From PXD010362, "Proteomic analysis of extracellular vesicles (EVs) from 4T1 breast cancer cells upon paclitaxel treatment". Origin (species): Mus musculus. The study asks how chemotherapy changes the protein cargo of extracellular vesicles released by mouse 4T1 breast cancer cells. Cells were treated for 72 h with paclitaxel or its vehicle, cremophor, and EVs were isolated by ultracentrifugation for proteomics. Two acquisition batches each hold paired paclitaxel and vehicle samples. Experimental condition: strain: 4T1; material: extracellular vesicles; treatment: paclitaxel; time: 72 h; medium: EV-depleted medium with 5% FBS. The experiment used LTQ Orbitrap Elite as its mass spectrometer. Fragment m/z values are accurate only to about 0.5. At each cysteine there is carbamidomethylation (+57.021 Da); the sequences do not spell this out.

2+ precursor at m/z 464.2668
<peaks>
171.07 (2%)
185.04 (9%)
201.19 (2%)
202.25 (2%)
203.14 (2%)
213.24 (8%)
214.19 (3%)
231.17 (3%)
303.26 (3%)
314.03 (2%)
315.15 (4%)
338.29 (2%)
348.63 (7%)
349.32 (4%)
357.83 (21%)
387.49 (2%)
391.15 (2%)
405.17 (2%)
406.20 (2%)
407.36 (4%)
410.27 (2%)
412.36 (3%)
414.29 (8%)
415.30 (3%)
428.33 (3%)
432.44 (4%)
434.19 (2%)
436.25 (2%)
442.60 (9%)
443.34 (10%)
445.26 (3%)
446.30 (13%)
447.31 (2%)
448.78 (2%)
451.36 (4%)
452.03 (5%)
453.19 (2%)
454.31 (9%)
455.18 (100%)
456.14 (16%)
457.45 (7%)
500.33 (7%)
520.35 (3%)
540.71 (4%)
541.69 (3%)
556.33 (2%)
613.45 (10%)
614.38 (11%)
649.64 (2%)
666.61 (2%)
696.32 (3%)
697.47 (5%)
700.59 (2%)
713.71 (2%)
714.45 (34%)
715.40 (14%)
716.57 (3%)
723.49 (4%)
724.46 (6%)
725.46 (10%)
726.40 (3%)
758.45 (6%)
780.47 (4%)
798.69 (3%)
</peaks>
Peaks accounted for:
315.15: y3
798.69: y8
442.60: b4
613.45: b6
412.36: y4-NH3
455.18: precursor-H2O++
Leading candidate: (ac)-SLKAGNAPK (40%)